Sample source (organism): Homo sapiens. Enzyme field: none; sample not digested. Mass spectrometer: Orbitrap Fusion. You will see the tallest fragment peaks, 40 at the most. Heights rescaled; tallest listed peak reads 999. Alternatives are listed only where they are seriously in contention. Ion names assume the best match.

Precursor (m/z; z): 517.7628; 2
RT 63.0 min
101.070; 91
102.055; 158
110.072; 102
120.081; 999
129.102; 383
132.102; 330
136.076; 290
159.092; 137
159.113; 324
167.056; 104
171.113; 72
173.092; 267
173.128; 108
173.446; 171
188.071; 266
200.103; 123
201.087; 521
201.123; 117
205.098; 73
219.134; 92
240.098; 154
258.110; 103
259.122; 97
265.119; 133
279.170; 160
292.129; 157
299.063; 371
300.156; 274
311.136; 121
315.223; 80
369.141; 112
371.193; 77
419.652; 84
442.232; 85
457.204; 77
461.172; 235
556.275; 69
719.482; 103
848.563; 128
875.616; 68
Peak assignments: {"101.07": "imm(Q)", "102.06": "imm(E)", "120.08": "imm(F)", "132.10": "y1", "173.09": "a2", "201.09": "b2", "279.17": "y2", "300.16": "b3", "371.19": "b4", "457.20": "internal-AQQE"}
Ranking: {"AEVAQQEFL": 0.99}
Modifications: none | Molecular formula: C46H71N11O16 | Error: +2.9 ppm | Backbone bonds with an ion: 5 of 8 | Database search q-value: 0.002 | Protein's organism: Homo sapiens | Stretches of unproven order: A1-E2, Q5-E7